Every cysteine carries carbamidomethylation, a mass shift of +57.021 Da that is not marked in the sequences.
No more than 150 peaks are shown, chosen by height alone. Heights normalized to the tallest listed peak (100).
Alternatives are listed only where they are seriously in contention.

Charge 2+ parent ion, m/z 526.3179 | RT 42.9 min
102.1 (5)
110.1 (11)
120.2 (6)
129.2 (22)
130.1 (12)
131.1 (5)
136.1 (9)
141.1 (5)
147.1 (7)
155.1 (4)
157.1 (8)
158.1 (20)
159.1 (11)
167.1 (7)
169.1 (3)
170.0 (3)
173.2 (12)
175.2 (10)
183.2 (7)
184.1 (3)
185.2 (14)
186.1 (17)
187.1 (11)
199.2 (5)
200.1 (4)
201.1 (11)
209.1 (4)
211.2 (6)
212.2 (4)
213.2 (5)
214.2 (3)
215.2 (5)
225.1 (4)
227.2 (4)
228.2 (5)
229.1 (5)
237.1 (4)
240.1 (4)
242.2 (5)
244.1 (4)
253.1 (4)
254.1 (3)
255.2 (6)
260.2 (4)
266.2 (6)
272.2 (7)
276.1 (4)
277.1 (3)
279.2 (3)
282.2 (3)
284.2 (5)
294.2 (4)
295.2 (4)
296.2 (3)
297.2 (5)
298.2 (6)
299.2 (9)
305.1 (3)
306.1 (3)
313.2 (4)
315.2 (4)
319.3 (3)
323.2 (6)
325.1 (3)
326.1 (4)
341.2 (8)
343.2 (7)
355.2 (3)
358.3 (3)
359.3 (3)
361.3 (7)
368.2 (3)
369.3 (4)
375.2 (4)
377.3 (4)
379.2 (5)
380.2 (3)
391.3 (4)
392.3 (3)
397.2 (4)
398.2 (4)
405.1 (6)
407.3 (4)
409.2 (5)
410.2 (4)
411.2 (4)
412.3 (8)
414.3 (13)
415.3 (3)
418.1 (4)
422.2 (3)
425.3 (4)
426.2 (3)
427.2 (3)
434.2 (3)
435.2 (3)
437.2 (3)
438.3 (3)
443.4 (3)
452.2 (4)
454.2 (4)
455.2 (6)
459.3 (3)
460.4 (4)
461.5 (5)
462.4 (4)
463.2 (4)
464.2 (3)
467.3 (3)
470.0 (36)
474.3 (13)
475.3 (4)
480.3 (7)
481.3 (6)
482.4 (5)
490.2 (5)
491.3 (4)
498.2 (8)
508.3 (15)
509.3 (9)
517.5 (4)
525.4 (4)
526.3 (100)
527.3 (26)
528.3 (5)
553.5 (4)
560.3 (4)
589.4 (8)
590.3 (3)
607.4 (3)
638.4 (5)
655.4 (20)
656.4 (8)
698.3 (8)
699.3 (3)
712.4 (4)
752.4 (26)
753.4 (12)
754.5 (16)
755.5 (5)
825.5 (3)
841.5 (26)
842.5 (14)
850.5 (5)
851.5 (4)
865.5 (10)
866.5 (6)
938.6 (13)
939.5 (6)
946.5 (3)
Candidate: IPSVQLAAPR (99%)
Modified residues: none | Monoisotopic mass: 1050.6186 Da | Mass error: +2.5 ppm | Intensity explained: 21% | Bond coverage: 8 of 9 | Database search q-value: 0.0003 | Protein match: REH2-associated factor 1 (H2F1, Q585P3)
Annotated peaks:
mz,ion
157.1,y1-H2O
175.2,y1
183.2,a2
211.2,b2
272.2,y2
298.2,b3
343.2,y3
369.3,a4
397.2,b4
414.3,y4
415.3,y4 isotope
470.0,y9 2+
517.5,prec-H2O 2+
655.4,y6
656.4,y6 isotope
754.5,y7
755.5,y7 isotope
841.5,y8
842.5,y8 isotope
938.6,y9
939.5,y9 isotope

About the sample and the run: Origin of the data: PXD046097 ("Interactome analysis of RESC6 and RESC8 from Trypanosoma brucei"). In terms of species, the sample is from Trypanosoma brucei. Recorded for this sample: strain: procyclic form 29-13; material: mitochondrial extract; extract: streptavidin pulldown of biotinylated proteins; genotype: RESC6-TurboID, RESC14 RNAi. The digesting enzyme was trypsin. Mass spectrometer: Orbitrap Fusion Lumos. Fragmentation method: HCD. MS2 resolution: low (0.5 m/z tolerance).